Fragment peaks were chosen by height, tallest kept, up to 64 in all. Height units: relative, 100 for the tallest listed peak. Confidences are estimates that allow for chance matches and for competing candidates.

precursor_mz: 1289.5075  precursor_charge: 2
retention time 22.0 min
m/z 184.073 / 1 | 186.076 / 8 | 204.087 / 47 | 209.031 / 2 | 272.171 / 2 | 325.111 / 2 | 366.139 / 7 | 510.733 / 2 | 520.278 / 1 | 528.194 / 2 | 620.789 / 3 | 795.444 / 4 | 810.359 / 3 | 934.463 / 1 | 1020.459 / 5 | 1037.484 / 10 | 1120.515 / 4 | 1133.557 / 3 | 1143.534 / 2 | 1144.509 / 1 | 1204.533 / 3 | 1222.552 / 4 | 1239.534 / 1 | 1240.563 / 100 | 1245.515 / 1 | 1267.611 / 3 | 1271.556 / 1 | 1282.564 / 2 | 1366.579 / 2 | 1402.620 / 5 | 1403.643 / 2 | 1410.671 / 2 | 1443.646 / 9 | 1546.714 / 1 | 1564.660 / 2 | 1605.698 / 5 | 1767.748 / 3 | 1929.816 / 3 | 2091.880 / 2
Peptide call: IN(+1540.53)GSC(+57.02)SFPR
Confidence in the match: fairly confident
Alternative assignments: none found
PTMs: an N-glycan of composition HexNAc2Hex7 on N2 and carbamidomethylation on C5; Chemical formula: C101H164N16O59S; Precursor error: -1.6 ppm; Matched intensity: 77%; Precursor neutral mass: 2577.000 Da; Residues whose order the peaks leave open: I1-N2, G3-F7, P8-R9
Fragment assignments:
* 186.076 = HexNAc-H2O
* 204.087 = HexNAc
* 272.171 = y2
* 366.139 = HexHexNAc
* 528.194 = Hex2HexNAc
* 620.789 = Y1++
* 810.359 = y7
* 1037.484 = Y0
* 1240.563 = Y1
* 1443.646 = Y2
* 1605.698 = Y3
* 1767.748 = Y4
* 1929.816 = Y5

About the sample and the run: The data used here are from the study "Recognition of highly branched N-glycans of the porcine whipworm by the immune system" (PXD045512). Sample: Trichuris suis. Digestion protease: trypsin. Measured on Q Exactive.